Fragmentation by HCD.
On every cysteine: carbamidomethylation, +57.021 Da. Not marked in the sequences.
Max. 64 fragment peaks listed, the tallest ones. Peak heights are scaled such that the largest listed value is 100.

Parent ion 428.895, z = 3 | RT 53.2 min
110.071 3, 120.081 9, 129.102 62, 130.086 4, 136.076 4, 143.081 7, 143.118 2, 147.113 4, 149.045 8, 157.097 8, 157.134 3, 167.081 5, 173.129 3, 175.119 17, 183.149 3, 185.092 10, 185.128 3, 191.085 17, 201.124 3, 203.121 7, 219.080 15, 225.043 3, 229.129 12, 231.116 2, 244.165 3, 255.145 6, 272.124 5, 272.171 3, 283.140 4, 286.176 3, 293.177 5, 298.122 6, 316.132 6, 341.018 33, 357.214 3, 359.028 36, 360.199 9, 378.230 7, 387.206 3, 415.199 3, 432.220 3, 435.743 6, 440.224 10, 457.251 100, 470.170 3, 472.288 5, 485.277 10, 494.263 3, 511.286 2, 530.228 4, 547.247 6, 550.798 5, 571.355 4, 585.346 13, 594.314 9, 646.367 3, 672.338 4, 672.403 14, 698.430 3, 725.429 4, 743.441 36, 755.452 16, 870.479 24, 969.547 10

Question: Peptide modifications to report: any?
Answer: No modification to report.

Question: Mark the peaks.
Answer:
- y4, 457.251
- y8, 870.479
- SM-CO internal, 191.085
- y1, 175.119
- y7, 755.452
- SM internal, 219.080
- y5, 585.346
- y4^2, 229.129
- y4-NH3, 440.224
- b2, 185.092
- y9, 969.547
- y9^2, 485.277
- y11^2, 594.314
- y3, 360.199
- a2, 157.097
- MV-CO internal, 203.121
- y7^2, 378.230
- b3, 316.132
- y8^2, 435.743
- b3-H2O, 298.122
- y5^2, 293.177
- VDG internal, 272.124
- y10^2, 550.798
- b2-H2O, 167.081
- PGQ internal, 283.140
- b5, 530.228
- b4, 415.199
- a4, 387.206
- y6, 698.430
- MV internal, 231.116

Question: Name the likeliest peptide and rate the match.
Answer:
* PSMVDGLKPGQR (0.99)

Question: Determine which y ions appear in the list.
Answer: y1, y3, y4, y5, y6, y7, y8, y9, y10 and y11.